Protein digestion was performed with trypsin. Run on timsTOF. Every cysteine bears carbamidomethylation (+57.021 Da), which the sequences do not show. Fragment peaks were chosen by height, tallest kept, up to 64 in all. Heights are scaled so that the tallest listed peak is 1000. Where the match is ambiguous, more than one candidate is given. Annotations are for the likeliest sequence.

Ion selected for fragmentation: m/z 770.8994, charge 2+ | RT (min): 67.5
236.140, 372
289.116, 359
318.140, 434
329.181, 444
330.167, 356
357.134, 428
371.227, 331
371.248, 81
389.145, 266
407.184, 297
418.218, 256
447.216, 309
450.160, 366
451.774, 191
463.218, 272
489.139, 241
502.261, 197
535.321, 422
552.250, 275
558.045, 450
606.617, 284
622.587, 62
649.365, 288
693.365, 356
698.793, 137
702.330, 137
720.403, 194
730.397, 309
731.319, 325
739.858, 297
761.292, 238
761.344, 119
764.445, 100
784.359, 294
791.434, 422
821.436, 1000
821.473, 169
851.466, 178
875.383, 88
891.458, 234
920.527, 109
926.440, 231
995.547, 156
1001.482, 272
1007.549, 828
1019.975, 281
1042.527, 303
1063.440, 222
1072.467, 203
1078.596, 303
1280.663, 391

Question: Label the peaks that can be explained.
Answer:
535.321 → y4
649.365 → y6
720.403 → y7
920.527 → y9
1007.549 → y10
1078.596 → y11
1280.663 → y13
463.218 → b4
371.227 → y3-NH3
329.181 → internal VTAG

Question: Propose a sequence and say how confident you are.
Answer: FLSDASVTAGGFQIK
Est. probability: 99%
Alternatives: n/a

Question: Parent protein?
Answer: Tumor necrosis factor-inducible gene 6 protein (TNFAIP6, Q5W1C4), residues 229 to 243.

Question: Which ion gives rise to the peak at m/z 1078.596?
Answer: m/z 1078.596 = y11; the last 11 residues (ASVTAGGFQIK), charge 1+.